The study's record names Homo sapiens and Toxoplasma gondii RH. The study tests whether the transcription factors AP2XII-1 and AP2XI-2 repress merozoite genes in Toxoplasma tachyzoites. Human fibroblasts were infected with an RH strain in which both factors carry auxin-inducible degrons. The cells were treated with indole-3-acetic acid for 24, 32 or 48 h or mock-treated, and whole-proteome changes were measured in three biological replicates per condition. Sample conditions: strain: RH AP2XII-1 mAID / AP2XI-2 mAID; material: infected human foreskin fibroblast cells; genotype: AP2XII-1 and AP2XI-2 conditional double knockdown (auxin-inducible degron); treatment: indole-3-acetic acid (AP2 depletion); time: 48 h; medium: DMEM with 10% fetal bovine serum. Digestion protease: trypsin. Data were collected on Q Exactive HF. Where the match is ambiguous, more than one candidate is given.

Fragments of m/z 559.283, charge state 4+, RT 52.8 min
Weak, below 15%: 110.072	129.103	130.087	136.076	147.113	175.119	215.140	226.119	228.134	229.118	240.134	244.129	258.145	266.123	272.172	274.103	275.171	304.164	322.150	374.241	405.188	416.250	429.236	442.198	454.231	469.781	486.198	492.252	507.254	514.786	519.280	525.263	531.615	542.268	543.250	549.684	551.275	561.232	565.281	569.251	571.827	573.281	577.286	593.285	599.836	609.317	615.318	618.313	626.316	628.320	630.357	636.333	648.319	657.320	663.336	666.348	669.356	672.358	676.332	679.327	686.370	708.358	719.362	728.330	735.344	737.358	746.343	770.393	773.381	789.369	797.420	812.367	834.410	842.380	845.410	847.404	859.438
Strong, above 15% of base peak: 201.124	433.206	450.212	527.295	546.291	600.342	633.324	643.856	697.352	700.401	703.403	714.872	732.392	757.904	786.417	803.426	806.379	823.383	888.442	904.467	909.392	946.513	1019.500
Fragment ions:
y1 175.119
y2 304.164
y3 433.206
y4 546.291
y5 633.324
y6 732.392
y7 803.426
y8 904.467
y9 1019.500
y12++ 666.348
y13++ 714.872
y15+++ 565.281
b2 229.118
b4 454.231
b7 806.379
y5-H2O 615.318
y14-NH3++ 770.393
b12-NH3++ 657.320
a2 201.124
internal AVS-H2O 240.134
internal AVS 258.145
internal PSH 322.150
internal VSLE 429.236
internal QPSH 450.212
internal PPSKDT 626.316
H immonium 110.072
Plausible peptides:
#1 DLQPSHQPPSKDTAVSLEER 0.99
Modified residues: none; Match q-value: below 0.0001; Organism: Toxoplasma gondii; Neutral mass: 2233.103 Da; Residues the ladder does not order: D1-L2, Q3-P4, H6-Q7, P9-K11